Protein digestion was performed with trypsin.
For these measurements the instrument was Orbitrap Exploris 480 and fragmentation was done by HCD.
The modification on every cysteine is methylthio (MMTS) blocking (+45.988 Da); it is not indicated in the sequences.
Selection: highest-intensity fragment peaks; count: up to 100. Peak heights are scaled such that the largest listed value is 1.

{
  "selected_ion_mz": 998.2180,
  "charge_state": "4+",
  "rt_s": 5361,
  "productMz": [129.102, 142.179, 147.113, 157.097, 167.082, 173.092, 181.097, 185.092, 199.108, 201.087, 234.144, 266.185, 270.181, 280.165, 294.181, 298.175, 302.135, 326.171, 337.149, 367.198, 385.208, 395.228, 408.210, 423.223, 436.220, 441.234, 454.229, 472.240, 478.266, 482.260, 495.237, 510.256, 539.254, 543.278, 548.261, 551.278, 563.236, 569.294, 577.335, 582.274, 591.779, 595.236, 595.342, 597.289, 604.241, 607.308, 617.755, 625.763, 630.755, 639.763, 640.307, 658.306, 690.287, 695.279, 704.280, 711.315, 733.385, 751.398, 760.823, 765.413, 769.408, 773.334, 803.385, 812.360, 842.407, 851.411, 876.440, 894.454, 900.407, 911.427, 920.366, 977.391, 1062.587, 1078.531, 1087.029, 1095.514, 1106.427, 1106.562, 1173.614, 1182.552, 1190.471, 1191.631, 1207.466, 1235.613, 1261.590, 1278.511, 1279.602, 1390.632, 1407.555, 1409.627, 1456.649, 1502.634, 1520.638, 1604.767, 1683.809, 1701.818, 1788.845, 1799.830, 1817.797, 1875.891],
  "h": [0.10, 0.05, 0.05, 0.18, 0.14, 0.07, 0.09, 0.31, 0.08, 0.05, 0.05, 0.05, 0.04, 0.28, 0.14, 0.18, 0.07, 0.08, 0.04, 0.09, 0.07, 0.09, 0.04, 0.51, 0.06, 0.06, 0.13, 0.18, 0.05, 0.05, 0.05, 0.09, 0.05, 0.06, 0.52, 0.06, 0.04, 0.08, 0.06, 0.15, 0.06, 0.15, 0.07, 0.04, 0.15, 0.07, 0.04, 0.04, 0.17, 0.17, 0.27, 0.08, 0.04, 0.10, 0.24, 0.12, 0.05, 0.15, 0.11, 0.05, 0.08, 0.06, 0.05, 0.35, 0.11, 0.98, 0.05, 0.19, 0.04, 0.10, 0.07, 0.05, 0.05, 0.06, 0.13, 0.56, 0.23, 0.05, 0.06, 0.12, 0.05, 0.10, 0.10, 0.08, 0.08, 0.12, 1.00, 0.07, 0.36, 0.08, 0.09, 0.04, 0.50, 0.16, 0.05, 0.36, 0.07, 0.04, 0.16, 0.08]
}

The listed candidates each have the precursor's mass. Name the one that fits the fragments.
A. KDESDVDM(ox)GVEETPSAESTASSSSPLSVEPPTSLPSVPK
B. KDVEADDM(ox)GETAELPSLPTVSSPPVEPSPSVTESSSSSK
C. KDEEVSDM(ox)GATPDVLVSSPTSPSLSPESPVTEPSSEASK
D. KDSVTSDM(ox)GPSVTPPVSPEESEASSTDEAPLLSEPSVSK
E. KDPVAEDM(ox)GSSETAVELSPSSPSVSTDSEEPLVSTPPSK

B. The number of matched b and y ions is 1 for A, 37 for B, 2 for C, 5 for D and 2 for E.

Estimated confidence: near certain
What each peak is: [(1279.602, "y_13"), (851.411, "y_17++"), (1095.514, "y_11"), (548.261, "y_11++"), (423.223, "internal PPVE"), (1520.638, "b_14"), (1701.818, "y_17"), (1407.555, "b_13"), (812.360, "y_8"), (185.092, "internal PS"), (280.165, "internal LPS-H2O"), (640.307, "y_13++"), (704.280, "b_13++"), (1106.427, "b_10"), (157.097, "internal PS-CO"), (472.240, "b_4"), (298.175, "internal LPS"), (639.763, "b_12++"), (630.755, "b_12-H2O++"), (1604.767, "y_16"), (1817.797, "b_17"), (582.274, "y_6"), (595.236, "b_11-H2O++"), (604.241, "b_11++"), (167.082, "internal PS-H2O"), (294.181, "internal PPV"), (454.229, "b_4-H2O"), (1087.029, "y_22++"), (1278.511, "b_12"), (711.315, "y_7"), (1182.552, "y_12"), (842.407, "y_17-H2O++"), (760.823, "b_14++"), (911.427, "y_9"), (1207.466, "b_11"), (695.279, "b_13-H2O++"), (129.102, "y_1-H2O"), (510.256, "internal PVEPS"), (181.097, "internal PT-H2O"), (1456.649, "b_14-CH4SO"), (395.228, "internal PSLP"), (658.306, "b_6"), (1875.891, "y_19"), (1261.590, "y_13-H2O"), (569.294, "internal PTVSSP"), (326.171, "b_3-NH3"), (199.108, "internal PT"), (1235.613, "y_25++"), (607.308, "internal PPVEPS"), (302.135, "internal ETA"), (920.366, "b_8"), (385.208, "internal PTVS"), (595.342, "internal PSLPTV"), (173.092, "internal TA"), (1788.845, "y_18"), (1390.632, "y_14-H2O"), (773.334, "b_7"), (591.779, "y_12++"), (543.278, "b_5"), (201.087, "internal EA"), (539.254, "y_11-H2O++"), (147.113, "y_1"), (977.391, "b_9"), (1683.809, "y_17-H2O"), (495.237, "y_5"), (234.144, "y_2"), (408.210, "y_4"), (1502.634, "b_14-H2O"), (900.407, "b_17-H2O++")]